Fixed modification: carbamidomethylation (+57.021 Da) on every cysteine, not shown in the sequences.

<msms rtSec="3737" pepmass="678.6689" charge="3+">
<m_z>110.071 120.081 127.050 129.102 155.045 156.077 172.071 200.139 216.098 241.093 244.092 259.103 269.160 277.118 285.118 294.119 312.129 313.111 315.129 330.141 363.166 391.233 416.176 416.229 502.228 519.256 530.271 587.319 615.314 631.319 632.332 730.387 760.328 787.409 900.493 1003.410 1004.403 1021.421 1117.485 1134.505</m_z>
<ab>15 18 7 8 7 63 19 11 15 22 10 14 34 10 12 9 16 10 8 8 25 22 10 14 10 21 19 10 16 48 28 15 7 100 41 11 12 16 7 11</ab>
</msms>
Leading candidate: GNSAFETAENILGVTNFIH
Reliability: very strong
Molecular formula: C90H136N24O30 | Theoretical neutral mass: 2032.9854 Da | Precursor error: -0.3 ppm | Bond coverage: 12 of 18 | From protein: FAD-dependent oxidoreductase domain-containing protein 2 (FOXRED2, Q8IWF2) | Organism: Homo sapiens | Measured neutral mass: 2032.985 Da
Peaks accounted for:
110.071 imm. H
120.081 imm. F
155.045 b(2)-NH3
156.077 y(1)
172.071 b(2)
216.098 internal TN
241.093 b(3)-H2O
244.092 internal EN
259.103 b(3)
269.160 y(2)
277.118 internal FE
312.129 b(4)-H2O
313.111 b(4)-NH3
315.129 internal AEN
330.141 b(4)
363.166 internal TNF
416.176 internal TAEN
416.229 y(3)
530.271 y(4)
631.319 y(5)
730.387 y(6)
760.328 b(8)-H2O
787.409 y(7)
900.493 y(8)
1003.410 b(10)-H2O
1004.403 b(10)-NH3
1021.421 b(10)
1117.485 b(11)-NH3
1134.505 b(11)

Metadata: Sample species: Homo sapiens. Spectra were acquired by HCD fragmentation.